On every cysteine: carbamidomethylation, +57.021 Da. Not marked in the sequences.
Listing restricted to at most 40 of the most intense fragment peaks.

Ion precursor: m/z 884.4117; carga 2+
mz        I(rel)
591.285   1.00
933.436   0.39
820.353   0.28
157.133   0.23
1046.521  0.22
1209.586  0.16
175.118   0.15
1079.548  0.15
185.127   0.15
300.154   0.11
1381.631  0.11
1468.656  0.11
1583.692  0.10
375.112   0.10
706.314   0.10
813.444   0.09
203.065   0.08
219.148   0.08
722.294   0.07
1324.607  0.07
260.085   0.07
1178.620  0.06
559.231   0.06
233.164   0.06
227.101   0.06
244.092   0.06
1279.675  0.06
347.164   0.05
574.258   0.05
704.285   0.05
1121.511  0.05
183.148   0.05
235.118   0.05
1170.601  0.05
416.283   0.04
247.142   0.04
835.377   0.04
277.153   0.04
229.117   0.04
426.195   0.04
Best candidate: ALDSGDYLLNDPFGDR (0.99)
PTMs: none
Monoisotopic mass: 1766.8111 Da
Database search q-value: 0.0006
Neutral mass: 1766.809 Da
Order not shown by the fragments: A1-L2, P12-F13, G14-D15
Annotated peaks: 175.118 = y1, 347.164 = y3, 591.285 = y5, 706.314 = y6, 820.353 = y7, 933.436 = y8, 1046.521 = y9, 1209.586 = y10, 1324.607 = y11, 1381.631 = y12, 1468.656 = y13, 1583.692 = y14, 185.127 = b2, 300.154 = b3, 559.231 = b6, 722.294 = b7, 835.377 = b8, 574.258 = y5-NH3, 426.195 = b5-H2O, 704.285 = b7-H2O, 157.133 = a2, 203.065 = internal DS, 229.117 = internal LD, 260.085 = internal DSG, 277.153 = internal YL, 375.112 = internal DSGD

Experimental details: Proteins were cut into peptides with trypsin. The mass spectrometer was Q Exactive.